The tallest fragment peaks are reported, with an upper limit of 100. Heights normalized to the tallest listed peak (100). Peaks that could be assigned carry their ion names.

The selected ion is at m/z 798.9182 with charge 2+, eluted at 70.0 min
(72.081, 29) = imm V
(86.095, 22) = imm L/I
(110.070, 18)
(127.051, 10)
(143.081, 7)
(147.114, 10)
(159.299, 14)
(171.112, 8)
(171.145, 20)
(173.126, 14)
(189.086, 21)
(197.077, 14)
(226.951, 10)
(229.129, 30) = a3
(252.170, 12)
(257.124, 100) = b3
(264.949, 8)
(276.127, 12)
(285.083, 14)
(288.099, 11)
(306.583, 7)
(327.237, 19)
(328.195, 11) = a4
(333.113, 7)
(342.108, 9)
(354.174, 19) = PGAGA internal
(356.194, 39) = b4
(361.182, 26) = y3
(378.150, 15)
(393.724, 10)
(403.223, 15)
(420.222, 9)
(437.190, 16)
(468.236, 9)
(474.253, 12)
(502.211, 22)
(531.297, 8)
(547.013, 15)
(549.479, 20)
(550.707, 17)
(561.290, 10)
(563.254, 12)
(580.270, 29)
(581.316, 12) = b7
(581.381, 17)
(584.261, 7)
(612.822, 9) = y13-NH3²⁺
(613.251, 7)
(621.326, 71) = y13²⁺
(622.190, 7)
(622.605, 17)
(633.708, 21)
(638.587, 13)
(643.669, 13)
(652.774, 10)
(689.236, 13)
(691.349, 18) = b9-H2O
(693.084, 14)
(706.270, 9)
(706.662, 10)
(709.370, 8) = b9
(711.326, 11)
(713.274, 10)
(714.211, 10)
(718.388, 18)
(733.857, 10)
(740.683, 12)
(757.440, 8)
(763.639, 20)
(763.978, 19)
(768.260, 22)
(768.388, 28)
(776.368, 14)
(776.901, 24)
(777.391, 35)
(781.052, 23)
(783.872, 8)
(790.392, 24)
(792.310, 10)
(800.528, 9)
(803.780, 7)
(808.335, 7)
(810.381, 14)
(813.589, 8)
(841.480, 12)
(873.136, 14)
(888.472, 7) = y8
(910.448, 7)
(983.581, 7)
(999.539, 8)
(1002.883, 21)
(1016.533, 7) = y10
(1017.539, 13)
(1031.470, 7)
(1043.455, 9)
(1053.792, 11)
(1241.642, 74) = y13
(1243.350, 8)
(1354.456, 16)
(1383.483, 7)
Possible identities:
#1 (carb)-GGVVPGAGATEIAIADR [less likely]

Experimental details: The sample derives from Haloferax mediterranei ATCC 33500. The proteins underwent trypsin digestion. Ions fragmented via CID.